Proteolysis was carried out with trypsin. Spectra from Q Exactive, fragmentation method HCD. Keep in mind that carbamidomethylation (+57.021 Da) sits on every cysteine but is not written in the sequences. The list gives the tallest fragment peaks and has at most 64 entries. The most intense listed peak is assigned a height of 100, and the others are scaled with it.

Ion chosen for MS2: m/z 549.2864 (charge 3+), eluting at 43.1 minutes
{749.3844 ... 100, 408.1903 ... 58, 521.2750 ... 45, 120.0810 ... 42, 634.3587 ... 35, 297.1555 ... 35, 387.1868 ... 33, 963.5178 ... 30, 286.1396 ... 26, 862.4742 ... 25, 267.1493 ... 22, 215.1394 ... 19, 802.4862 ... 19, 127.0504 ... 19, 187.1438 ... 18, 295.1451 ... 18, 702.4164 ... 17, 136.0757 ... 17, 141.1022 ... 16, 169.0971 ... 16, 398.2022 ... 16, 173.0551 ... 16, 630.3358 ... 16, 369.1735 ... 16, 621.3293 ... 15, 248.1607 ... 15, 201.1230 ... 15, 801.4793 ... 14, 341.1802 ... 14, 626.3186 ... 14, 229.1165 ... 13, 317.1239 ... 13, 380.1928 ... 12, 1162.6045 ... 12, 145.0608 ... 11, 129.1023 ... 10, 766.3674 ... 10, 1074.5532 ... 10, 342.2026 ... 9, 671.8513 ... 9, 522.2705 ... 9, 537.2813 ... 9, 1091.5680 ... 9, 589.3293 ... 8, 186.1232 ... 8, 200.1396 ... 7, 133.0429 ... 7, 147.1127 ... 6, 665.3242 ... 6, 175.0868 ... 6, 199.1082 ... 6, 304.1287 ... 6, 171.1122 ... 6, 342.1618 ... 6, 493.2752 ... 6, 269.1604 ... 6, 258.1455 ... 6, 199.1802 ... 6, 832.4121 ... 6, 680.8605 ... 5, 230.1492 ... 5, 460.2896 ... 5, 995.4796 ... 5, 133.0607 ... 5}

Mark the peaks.
147.1127 -> y(1) | 248.1607 -> y(2) | 408.1903 -> y(3) | 521.2750 -> y(4) | 634.3587 -> y(5) | 749.3844 -> y(6) | 862.4742 -> y(7) | 963.5178 -> y(8) | 1091.5680 -> y(9) | 1162.6045 -> y(10) | 630.3358 -> y(11) 2+ | 680.8605 -> y(12) 2+ | 173.0551 -> b(2) | 286.1396 -> b(3) | 387.1868 -> b(4) | 129.1023 -> y(1)-H2O | 230.1492 -> y(2)-H2O | 1074.5532 -> y(9)-NH3 | 537.2813 -> y(9)-H2O 2+ | 621.3293 -> y(11)-H2O 2+ | 671.8513 -> y(12)-H2O 2+ | 369.1735 -> b(4)-H2O | 665.3242 -> b(7)-H2O | 766.3674 -> b(8)-H2O | 145.0608 -> a(2) | 258.1455 -> a(3) | 141.1022 -> int PA-CO | 169.0971 -> int PA | 171.1122 -> int TP-CO | 187.1438 -> int LT-CO | 199.1082 -> int TP | 201.1230 -> int DL-CO | 215.1394 -> int LT | 229.1165 -> int DL | 297.1555 -> int PAQ | 342.2026 -> int LDL | 398.2022 -> int TPAQ | 626.3186 -> int PAQTLD | 133.0429 -> imm C(cam)

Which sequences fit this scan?
1. GDLTPAQTLDLLCTK (99%)

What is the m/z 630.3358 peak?
Peak at m/z 630.3358, assigned y(11) 2+: the last 11 residues (PAQTLDLLCTK), charge 2+.

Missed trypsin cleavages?
No.

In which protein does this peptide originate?
Calcium sensing receptor, chloroplastic (CAS, Q9FN48), residues 219 to 233; it is shared, with other genes numbering 2.